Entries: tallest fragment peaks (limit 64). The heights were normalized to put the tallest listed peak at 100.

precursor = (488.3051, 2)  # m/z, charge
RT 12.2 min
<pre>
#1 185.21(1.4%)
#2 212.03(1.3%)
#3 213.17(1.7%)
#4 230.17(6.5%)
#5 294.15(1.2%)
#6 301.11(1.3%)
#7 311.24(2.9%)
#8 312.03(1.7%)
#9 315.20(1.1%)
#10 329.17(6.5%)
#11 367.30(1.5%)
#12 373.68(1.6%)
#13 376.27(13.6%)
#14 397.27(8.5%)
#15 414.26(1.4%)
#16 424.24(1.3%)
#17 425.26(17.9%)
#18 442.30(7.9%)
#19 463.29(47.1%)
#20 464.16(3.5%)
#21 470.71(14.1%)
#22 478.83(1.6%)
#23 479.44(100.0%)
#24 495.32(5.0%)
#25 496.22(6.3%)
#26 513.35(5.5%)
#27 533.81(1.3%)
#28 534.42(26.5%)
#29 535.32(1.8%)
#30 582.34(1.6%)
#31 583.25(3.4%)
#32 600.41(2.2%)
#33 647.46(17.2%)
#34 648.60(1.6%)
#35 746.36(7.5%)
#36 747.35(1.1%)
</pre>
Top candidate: QTVLASK[TMT6plex]
Reliability: confident
Modified residues: a TMT 6/10/11-plex tag on K7 | Chemical formula: C40[13C]4H79N10[15N]O13 | Precursor error: -0.7 ppm | Matched intensity: 84% | Cleavages seen: 5 of 6 | Source protein: Eukaryotic translation initiation factor 3 subunit C (Eif3c, Q8R1B4) | Position in protein: 247-253 | Organism: Mus musculus | Measured neutral mass: 974.596 Da | Residues whose order the peaks leave open: Q1-T2
Annotation:
479.44 → precursor-H2O^2
463.29 → y2
534.42 → y3
425.26 → b4-NH3
647.46 → y4
376.27 → y1
442.30 → b4
230.17 → b2
329.17 → b3
496.22 → b5-NH3
513.35 → b5
495.32 → b5-H2O
464.16 → y2 13C
583.25 → b6-NH3
311.24 → b3-H2O
600.41 → b6
535.32 → y3 13C
648.60 → y4 13C

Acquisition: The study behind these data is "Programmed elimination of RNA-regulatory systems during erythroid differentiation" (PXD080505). Species listed for the study: Homo sapiens and Mus musculus. Recorded for this sample: material: sorted blood reticulocytes; method: TMT multiplexed, SPS-MS3 with FAIMS; fraction: BPRP fraction 11. The enzyme used for digestion was trypsin. The data were collected using CID fragmentation. Fragment tolerance: 0.5 m/z.